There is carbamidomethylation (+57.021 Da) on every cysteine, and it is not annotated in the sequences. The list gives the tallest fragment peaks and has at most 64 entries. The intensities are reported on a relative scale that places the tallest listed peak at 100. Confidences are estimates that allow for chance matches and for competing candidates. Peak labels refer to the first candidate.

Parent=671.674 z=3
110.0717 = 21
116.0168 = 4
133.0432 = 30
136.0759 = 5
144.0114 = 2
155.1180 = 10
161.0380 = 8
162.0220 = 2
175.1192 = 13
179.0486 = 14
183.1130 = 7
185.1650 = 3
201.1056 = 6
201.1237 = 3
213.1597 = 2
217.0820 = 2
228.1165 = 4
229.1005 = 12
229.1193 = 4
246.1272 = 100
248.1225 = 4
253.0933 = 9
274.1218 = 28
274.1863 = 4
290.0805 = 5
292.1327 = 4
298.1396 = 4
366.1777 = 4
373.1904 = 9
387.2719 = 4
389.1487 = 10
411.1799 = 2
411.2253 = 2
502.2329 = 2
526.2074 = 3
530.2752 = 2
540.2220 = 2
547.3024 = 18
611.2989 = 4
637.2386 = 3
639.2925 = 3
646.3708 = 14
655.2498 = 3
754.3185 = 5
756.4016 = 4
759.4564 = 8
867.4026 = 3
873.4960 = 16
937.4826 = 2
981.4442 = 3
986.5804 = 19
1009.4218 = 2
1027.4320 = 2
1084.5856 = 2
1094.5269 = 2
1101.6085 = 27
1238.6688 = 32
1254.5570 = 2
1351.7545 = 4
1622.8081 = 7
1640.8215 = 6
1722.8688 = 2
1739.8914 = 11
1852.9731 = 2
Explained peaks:
* 175.1192 = y(1) +R
* 274.1863 = y(2) +V
* 387.2719 = y(3) +I
* 547.3024 = y(4) +C
* 646.3708 = y(5) +V
* 759.4564 = y(6) +L
* 873.4960 = y(7) +N
* 986.5804 = y(8) +L
* 1101.6085 = y(9) +D
* 1238.6688 = y(10) +H
* 1351.7545 = y(11) +L
* 756.4016 = y(12)^2 +C
* 1640.8215 = y(13) +E
* 1739.8914 = y(14) +V
* 1852.9731 = y(15) +L
* 274.1218 = b(2) +CL
* 373.1904 = b(3) +V
* 502.2329 = b(4) +E
* 1027.4320 = b(8)
* 1254.5570 = b(10) +LN
* 530.2752 = y(4)-17
* 1084.5856 = y(9)-17
* 1622.8081 = y(13)-18
* 1722.8688 = y(14)-17
* 1009.4218 = b(8)-18
* 133.0432 = a(1)
* 246.1272 = a(2)
* 185.1650 = internal LV-28
* 201.1237 = internal VE-28
* 213.1597 = internal LV
* 229.1193 = internal VE
* 253.0933 = internal HD
* 290.0805 = internal EC
* 366.1777 = internal LHD
* 389.1487 = internal VEC
* 411.1799 = internal CLH
* 526.2074 = internal CLHD
* 540.2220 = internal ECLH
* 110.0717 = imm H
Interpretation: CLVECLHDLNLVCIVR
Confidence: high, 99%
Modifications: only the fixed ones | Theoretical neutral mass: 2012.0006 Da | Intensity explained: 79% | Bond coverage: 15 of 15 | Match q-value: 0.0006 | Neutral mass: 2012.000 Da

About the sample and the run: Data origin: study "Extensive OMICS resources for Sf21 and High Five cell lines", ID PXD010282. Species listed for the study: Spodoptera frugiperda and Trichoplusia ni. Sample conditions: strain: Sf21; material: cells; extract: tryptic peptides, high pH reversed-phase prefractionated; method: MaxQuant Andromeda peak list, HCD FTMS. The proteins had been digested by trypsin. Where isotope peaks gave a fragment's charge, it was converted to its singly charged m/z.